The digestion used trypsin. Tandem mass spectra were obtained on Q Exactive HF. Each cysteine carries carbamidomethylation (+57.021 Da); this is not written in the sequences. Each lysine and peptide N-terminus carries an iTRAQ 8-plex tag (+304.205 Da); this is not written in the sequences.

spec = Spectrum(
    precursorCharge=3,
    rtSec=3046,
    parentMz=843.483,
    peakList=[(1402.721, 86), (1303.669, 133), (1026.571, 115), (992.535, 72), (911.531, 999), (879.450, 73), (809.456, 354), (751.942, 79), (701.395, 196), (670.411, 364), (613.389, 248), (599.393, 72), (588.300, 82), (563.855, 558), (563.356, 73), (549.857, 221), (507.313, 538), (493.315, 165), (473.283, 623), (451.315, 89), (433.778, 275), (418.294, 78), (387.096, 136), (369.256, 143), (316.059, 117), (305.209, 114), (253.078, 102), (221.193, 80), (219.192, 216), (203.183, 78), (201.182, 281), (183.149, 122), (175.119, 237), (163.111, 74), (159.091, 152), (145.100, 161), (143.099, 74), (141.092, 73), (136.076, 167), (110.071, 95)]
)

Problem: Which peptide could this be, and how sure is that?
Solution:
* KEFLVNYDPILDGAAVR (prob. 99%)

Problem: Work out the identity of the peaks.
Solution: {"136.076": "Imm-Y", "175.119": "y1", "305.209": "cleaved tag", "369.256": "b1++", "433.778": "b2++", "473.283": "y5", "507.313": "b3++", "563.855": "b4++", "588.300": "y6", "613.389": "b5++", "670.411": "b6++", "701.395": "y7", "751.942": "b7++", "809.456": "b8++", "911.531": "y9", "1026.571": "y10", "1303.669": "y12", "1402.721": "y13"}

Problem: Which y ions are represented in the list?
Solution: y1, y5, y6, y7, y9, y10, y12 and y13.

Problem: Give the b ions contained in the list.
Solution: b1, b2, b3, b4, b5, b6, b7 and b8.